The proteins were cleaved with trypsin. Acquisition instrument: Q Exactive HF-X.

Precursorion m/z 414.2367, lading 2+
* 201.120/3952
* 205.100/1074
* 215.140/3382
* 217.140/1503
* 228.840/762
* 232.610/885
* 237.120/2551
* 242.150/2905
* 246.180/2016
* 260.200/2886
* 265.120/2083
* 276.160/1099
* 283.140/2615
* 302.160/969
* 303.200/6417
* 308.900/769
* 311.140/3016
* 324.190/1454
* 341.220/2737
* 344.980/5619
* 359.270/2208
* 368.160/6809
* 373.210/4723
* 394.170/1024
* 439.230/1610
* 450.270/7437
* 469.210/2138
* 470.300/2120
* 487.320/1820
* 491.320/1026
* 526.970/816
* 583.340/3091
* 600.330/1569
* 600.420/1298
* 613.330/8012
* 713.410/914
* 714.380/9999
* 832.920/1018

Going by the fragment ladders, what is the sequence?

The precursor at m/z 414.2367, charge 2+, has a neutral mass of 826.459 Da.

y series from the C-terminal end, starting value H2O + H+ (19.018):
y2 246.180: +227.162 = maybe K + V; order not shown
y3 303.200: +57.020 = G
y4 450.270: +147.070 = F
y5 613.330: +163.060 = Y
y6 714.380: +101.050 = T
Delta (MH+ - last y): 113.09 = L/I

Sequence with mass gaps: LTYFG[gap 227.162]. I and L are not distinguished.

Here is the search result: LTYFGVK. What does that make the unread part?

VK accounts for the 227.162 gap (calc. 227.163).
The peptide's calculated mass is 826.459 Da.

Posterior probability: 0.99
What each peak is: [(246.180, "y2"), (303.200, "y3"), (450.270, "y4"), (613.330, "y5"), (714.380, "y6"), (215.140, "b2"), (368.160, "int YFG"), (469.210, "int TYFG")]